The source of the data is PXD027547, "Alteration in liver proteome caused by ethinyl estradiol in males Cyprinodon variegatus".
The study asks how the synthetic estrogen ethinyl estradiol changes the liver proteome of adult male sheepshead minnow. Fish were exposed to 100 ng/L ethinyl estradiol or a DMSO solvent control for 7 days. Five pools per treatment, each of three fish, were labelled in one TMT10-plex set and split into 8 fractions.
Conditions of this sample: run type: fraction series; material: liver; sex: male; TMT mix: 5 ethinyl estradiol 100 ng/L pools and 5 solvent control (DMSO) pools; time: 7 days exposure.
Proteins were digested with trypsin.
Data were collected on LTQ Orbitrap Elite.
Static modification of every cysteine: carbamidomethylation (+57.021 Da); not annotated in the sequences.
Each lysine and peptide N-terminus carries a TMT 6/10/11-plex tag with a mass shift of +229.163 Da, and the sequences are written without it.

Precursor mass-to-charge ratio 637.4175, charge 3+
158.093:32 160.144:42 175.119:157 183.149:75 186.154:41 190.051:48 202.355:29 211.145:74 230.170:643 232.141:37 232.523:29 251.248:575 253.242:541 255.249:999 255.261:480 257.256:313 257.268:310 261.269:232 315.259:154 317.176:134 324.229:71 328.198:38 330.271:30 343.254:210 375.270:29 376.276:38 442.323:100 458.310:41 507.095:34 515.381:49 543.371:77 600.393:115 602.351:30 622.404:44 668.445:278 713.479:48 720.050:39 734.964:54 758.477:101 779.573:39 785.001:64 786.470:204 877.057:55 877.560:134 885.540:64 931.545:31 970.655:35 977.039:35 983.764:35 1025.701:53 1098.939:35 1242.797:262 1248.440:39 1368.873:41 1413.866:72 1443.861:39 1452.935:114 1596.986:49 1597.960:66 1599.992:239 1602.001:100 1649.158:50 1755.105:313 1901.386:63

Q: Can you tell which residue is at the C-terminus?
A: It is arginine (R).

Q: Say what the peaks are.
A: tag ion = 230.17, y6 = 668.45, b7 = 1242.80, b1 = 343.25, b5 = 786.47, y1 = 175.12, a1 = 315.26, b4 = 600.39, b9 = 1452.94, a5 = 758.48, b2 = 442.32, b3 = 543.37, PII internal = 324.23, b6 = 885.54, y11^2 = 734.96, y7 = 1025.70, a3 = 515.38, y4 = 458.31, y3-NH3 = 328.20, y2 = 232.14, y1-NH3 = 158.09

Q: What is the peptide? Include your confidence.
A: LVTGWVKPIIIGR
Match probability: 0.99

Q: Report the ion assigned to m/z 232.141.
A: The ion y2 gives the peak at m/z 232.141; it corresponds to the last 2 residues (GR), charge 1+.

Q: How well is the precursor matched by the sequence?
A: Using the theoretical m/z of 637.4167, one obtains an error of +1.3 ppm.

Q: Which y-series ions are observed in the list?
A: y1, y2, y4, y6, y7 and y11.